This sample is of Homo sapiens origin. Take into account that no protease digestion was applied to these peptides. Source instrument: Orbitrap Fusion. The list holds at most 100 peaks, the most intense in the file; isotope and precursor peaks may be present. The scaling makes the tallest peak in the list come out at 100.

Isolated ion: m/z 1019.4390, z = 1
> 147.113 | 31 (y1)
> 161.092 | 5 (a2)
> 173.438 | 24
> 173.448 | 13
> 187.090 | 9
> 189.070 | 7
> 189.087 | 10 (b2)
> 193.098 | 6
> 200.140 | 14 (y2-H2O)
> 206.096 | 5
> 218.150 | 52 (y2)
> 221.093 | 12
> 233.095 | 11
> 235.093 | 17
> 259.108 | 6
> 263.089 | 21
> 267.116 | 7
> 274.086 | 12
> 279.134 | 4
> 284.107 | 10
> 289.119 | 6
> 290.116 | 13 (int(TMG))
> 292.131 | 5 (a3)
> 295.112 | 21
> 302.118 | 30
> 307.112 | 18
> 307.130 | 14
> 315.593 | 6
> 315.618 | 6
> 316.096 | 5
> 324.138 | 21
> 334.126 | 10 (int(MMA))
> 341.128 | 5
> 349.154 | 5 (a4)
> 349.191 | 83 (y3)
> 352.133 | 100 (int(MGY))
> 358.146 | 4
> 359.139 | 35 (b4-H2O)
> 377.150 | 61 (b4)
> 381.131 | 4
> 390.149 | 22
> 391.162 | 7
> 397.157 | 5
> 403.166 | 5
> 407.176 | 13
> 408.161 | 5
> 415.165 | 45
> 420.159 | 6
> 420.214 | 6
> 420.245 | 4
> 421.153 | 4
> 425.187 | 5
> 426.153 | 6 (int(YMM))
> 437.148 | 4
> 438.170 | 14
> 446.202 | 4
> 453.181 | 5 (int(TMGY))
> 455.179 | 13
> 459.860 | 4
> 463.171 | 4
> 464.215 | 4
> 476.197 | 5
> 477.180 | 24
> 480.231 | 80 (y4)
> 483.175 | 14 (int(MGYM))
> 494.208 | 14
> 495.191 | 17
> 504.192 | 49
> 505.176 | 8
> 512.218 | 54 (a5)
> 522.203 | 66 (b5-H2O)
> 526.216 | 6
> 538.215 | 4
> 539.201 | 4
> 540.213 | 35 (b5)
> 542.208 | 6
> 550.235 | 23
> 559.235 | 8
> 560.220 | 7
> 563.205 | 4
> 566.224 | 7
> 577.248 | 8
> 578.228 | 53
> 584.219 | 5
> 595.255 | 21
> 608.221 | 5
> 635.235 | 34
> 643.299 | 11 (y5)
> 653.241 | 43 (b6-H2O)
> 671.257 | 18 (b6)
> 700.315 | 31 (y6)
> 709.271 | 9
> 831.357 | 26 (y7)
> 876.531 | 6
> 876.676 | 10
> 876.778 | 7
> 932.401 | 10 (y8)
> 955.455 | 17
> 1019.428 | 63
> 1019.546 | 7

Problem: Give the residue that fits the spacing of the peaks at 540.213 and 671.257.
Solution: The residue mass of methionine (M) is 131.040, which matches the gap of 131.044.

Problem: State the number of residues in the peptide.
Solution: The peptide has 9 residues.

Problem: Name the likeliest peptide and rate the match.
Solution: STMGYMMAK 99%

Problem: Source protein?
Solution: Heat shock protein HSP 90-beta (HSP90AB1, P08238), residues 615 to 623; the same sequence is also encoded elsewhere (other genes: 1).

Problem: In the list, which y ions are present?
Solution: y1, y2, y3, y4, y5, y6, y7 and y8.